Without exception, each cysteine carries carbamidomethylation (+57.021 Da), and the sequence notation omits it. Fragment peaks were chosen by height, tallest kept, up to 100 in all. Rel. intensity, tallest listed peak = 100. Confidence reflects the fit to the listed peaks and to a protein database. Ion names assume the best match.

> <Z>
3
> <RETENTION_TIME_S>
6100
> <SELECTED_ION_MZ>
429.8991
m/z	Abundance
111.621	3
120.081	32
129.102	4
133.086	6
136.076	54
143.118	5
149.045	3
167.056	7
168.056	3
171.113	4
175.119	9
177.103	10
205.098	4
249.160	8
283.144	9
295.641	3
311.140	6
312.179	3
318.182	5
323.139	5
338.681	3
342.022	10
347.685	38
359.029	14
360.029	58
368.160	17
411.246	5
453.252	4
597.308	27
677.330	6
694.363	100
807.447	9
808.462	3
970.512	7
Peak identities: {"175.119": "y1 +R", "312.179": "y2 +H", "411.246": "y3 +V", "597.308": "y5 +GE", "694.363": "y6 +P", "347.685": "y6²⁺", "807.447": "y7 +L", "970.512": "y8 +Y", "171.113": "b2 +IG", "318.182": "b3 +F", "338.681": "y6-H2O²⁺", "143.118": "a2", "177.103": "GF-CO internal", "205.098": "GF internal", "283.144": "FY-CO internal", "311.140": "FY internal", "368.160": "GFY internal", "120.081": "imm(F)", "136.076": "imm(Y)"}
Proposed sequence: IGFYLPGEVHR
Match confidence: 0.99
Modifications: none; Share of listed intensity explained: 72%; Cleavages seen: 8 of 10; Organism: Saccharomyces cerevisiae; Neutral mass: 1286.675 Da; Order not fixed by the main ion series: I1-G2, G7-E8

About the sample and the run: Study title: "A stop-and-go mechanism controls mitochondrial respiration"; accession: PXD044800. Organism of origin: Saccharomyces cerevisiae. The protein sample was treated with trypsin for digestion. Which instrument? Orbitrap Exploris 480.